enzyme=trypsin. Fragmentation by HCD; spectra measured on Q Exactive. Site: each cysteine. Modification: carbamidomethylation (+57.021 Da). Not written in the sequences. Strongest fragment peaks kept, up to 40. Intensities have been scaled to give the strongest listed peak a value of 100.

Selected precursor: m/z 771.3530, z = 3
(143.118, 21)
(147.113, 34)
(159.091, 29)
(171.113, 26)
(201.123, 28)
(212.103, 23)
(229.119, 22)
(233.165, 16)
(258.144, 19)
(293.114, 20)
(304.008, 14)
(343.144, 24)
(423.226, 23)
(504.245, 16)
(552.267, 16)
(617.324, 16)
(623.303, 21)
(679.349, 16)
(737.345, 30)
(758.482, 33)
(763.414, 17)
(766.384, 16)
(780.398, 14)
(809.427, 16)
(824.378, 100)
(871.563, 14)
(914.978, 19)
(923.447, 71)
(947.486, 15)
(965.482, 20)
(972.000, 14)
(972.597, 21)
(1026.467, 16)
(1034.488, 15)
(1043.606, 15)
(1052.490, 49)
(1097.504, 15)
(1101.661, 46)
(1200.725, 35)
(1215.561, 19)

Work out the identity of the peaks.
a2 143.118, y1 147.113, b2 171.113, int(ID-28) 201.123, int(ID) 229.119, y2-18 258.144, int(YE) 293.114, y3 423.226, y4 552.267, b6 617.324, y5 623.303, y6 737.345, b7 780.398, y7 824.378, y8 923.447, b9 1026.467, y9-18 1034.488, y9 1052.490, b10 1097.504, y10 1215.561

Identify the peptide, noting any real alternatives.
VAIDAFYMDAYEVSNAEFEK
Confidence: 0.99

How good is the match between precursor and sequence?
The error is +0.7 ppm relative to the theoretical m/z of 771.3524.